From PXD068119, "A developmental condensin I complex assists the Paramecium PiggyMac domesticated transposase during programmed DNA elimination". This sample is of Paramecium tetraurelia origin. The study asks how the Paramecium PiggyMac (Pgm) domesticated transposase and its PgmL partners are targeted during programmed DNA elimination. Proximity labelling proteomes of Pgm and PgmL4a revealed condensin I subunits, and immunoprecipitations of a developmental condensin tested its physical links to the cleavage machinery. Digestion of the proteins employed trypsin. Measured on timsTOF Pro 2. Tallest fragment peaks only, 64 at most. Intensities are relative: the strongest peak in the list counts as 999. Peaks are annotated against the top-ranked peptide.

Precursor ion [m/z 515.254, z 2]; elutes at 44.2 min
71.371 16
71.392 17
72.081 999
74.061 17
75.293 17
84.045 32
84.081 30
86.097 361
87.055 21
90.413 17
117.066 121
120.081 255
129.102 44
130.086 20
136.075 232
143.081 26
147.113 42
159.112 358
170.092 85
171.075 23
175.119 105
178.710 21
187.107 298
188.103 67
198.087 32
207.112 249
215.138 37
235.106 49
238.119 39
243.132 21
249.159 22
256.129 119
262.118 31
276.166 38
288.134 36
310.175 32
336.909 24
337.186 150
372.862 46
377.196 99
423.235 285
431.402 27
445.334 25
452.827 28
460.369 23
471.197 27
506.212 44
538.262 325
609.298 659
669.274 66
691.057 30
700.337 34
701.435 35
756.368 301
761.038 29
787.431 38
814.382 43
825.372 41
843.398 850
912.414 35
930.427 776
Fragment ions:
175.119,y1
276.166,y2
423.235,y3
538.262,y4
609.298,y5
756.368,y6
843.398,y7
930.427,y8
187.107,b2
912.414,y8-H2O
256.129,b3-H2O
159.112,a2
207.112,int. SF-CO
235.106,int. SF
72.081,imm V
74.061,imm T
120.081,imm F
Candidates:
1. VSSFADFTR | 99%
Calculated mass: 1028.4927 Da; Termini: one end was not made by the enzyme; Residues the ladder does not order: none